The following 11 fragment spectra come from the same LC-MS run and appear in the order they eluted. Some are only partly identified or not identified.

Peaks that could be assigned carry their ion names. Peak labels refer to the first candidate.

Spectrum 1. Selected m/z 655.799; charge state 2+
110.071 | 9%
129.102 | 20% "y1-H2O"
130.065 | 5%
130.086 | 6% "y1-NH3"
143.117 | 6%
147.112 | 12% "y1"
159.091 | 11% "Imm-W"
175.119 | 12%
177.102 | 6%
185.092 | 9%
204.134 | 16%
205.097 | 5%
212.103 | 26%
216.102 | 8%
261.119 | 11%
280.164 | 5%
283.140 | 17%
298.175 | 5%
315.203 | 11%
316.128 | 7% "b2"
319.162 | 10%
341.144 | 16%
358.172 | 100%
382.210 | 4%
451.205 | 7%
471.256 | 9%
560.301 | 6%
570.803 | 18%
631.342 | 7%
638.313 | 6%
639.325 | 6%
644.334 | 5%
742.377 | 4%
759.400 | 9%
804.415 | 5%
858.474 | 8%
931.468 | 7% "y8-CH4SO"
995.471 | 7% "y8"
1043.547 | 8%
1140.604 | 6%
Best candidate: WEVDEM[+15.9949]KETK (tentative)

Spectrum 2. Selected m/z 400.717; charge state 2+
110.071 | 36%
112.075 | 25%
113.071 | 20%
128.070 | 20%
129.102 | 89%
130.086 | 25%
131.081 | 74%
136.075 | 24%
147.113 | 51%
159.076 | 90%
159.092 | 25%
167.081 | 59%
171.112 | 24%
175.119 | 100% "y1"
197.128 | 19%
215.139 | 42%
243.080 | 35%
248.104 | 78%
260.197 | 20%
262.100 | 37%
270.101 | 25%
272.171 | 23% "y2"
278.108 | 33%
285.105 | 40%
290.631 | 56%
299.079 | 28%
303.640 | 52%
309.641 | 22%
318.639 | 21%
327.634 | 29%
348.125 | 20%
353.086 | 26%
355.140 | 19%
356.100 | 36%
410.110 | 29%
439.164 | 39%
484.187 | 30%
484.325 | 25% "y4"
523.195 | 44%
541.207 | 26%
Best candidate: NSDLVPR (fairly confident)

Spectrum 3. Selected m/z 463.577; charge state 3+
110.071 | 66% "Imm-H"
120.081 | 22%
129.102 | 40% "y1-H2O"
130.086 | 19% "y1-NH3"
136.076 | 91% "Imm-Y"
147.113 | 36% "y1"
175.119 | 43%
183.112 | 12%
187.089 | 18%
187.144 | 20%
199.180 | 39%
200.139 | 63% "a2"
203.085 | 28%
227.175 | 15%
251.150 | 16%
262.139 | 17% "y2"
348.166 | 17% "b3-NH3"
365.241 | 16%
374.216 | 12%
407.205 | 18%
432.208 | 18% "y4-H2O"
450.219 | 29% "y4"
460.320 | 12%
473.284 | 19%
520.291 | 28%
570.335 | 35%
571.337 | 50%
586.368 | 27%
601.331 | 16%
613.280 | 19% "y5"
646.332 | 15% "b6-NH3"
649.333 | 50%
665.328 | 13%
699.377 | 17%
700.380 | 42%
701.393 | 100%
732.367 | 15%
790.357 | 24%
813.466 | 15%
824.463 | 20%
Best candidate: QVHIGQLYSTDK (fairly confident)

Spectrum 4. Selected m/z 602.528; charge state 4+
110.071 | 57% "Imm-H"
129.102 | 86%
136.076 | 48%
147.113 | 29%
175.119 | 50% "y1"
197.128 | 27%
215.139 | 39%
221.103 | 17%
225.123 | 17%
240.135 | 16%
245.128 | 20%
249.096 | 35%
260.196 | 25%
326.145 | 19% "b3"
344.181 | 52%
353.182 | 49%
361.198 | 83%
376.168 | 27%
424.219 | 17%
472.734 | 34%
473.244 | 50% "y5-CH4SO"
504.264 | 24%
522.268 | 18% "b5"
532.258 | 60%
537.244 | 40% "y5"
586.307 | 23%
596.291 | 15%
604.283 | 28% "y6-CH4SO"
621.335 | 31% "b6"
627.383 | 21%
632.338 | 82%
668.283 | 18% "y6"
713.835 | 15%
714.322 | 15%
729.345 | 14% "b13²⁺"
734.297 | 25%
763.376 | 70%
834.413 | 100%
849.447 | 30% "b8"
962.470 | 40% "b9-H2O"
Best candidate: TSHPVVIDMPEHNPGQMGGTM[+15.9949]R (fairly confident)

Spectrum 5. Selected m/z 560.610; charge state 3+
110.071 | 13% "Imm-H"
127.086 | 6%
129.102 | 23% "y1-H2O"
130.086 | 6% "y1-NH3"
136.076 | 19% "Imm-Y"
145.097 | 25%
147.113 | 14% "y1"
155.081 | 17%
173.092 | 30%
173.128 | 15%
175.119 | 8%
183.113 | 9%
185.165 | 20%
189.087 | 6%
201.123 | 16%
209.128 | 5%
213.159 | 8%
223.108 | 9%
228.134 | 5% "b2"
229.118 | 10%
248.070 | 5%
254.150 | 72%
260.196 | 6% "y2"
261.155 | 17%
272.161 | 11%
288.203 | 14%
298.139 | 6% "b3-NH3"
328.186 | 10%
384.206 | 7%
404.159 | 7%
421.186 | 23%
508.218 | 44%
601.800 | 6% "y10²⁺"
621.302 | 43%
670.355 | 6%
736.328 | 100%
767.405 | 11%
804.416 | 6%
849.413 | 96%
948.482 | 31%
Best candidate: INSYGYGDHYIHIK (fairly confident)
Probable co-eluting peptide: ATVLDLSC[+57.0215]NK, 2+, precursor 560.79. Ions: 173.092 (b2); 261.155 (y2); 272.161 (b3); 421.186 (y3); 508.218 (y4); 621.302 (y5); 736.328 (y6); 849.413 (y7); 948.482 (y8)

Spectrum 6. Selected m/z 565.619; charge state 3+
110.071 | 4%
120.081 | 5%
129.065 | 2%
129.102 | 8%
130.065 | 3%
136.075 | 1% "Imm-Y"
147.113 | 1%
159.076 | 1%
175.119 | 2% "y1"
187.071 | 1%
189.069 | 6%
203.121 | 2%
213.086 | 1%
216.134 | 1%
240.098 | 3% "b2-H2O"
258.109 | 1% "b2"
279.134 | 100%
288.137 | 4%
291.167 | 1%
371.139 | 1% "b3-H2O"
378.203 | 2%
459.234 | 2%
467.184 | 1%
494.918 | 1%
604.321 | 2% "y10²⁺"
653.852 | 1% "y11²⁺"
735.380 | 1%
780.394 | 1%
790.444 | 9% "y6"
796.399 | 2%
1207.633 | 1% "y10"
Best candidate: EQMVDSSKPELLYR (fairly confident)

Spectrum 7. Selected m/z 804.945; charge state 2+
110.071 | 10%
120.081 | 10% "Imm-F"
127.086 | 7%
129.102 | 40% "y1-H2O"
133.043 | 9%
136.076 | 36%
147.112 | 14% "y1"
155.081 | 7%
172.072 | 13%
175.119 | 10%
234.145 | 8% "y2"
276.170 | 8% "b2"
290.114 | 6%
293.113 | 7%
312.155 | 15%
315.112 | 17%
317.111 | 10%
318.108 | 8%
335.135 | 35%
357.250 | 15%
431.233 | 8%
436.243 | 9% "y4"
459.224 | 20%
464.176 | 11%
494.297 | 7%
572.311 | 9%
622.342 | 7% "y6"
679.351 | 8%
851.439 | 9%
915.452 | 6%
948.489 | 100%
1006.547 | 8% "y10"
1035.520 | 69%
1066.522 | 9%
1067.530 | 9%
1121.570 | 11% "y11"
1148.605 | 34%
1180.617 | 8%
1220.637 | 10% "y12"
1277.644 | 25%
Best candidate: KFIVDGVEVSVTTSK (fairly confident)

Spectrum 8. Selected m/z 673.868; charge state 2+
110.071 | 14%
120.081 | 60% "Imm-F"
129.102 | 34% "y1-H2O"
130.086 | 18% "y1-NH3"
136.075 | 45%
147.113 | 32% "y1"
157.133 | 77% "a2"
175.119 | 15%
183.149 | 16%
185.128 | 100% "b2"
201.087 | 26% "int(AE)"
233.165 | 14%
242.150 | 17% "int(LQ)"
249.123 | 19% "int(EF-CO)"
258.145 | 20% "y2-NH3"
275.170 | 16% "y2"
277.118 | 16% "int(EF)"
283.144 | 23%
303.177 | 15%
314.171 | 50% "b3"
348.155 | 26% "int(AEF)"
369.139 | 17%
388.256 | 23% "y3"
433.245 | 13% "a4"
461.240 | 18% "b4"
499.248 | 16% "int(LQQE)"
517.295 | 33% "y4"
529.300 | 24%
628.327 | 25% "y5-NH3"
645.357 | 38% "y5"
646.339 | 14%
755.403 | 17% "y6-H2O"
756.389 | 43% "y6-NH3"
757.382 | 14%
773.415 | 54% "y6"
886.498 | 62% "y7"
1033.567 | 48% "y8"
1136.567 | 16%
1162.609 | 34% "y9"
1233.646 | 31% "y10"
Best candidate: IAEFLQQELQK (confident)

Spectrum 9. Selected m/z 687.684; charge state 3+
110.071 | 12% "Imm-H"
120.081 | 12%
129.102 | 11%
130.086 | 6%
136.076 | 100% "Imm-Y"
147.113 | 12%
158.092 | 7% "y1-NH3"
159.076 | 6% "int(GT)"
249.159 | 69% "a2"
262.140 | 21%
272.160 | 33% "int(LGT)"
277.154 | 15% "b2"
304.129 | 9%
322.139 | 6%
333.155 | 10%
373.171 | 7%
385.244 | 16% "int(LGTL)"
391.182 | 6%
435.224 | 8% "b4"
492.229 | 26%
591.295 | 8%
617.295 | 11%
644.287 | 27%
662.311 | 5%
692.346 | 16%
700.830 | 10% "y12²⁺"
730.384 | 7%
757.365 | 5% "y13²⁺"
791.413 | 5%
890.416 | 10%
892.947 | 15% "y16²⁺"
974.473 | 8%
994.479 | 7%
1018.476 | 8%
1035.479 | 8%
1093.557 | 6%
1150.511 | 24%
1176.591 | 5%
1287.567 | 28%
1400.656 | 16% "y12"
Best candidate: YLGTLLRHC[+57.0215]VMVEAAGDR (tentative)
Probable co-eluting peptide: NAFYIGSYQQC[+57.0215]INEAQR, 3+, precursor 687.99. Ions: 333.155 (b3); 617.295 (y5); 730.384 (y6); 890.416 (y7); 1018.476 (y8)

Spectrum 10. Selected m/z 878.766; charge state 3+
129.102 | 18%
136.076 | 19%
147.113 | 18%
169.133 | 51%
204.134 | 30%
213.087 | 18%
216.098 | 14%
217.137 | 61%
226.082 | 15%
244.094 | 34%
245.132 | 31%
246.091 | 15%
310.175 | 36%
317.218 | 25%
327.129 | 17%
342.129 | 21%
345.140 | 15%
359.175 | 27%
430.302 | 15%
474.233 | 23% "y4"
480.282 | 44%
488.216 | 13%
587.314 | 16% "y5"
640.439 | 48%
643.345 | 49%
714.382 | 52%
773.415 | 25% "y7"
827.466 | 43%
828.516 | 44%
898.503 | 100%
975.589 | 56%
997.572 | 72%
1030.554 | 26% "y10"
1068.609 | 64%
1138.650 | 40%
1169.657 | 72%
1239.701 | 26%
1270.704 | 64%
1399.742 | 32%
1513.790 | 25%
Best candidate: ITTQSPLNQSSMNAMGSLSVLSPDR (tentative)
Probable co-eluting peptide: LMNETTAVALAYGIYK, 2+, precursor 879.46. Ions: 147.113 (y1); 245.132 (b2); 310.175 (y2); 359.175 (b3); 480.282 (y4); 488.216 (b4); 643.345 (y5); 714.382 (y6); 827.466 (y7); 898.503 (y8); 997.572 (y9); 1068.609 (y10); 1169.657 (y11); 1270.704 (y12); 1399.742 (y13); 1513.790 (y14)

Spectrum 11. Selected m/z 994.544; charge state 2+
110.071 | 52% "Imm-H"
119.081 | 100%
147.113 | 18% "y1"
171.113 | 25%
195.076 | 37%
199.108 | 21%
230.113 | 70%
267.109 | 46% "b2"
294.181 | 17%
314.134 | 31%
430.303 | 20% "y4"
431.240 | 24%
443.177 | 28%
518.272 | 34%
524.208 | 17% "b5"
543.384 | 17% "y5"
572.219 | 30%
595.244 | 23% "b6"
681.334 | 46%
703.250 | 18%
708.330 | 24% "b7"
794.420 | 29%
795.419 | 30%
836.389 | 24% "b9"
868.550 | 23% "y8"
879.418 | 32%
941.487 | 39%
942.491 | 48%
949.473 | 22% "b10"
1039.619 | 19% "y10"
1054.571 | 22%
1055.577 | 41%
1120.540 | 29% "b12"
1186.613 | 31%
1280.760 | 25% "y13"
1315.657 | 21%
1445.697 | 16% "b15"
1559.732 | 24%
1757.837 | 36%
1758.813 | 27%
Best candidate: HEAGEALGAIGNPEVLGLLK (confident)
Probable co-eluting peptide: TQPTDEEMLFIYSHFK, 2+, precursor 993.47. Ions: 230.113 (b2); 294.181 (y2); 431.240 (y3); 518.272 (y4); 681.334 (y5); 794.420 (y6); 941.487 (y7); 1054.571 (y8)

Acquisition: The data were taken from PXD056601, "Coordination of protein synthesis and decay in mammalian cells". Sample species: Mus musculus. Peptides were produced with trypsin as the protease. Tandem mass spectra were obtained on Orbitrap Exploris 480 by means of HCD fragmentation.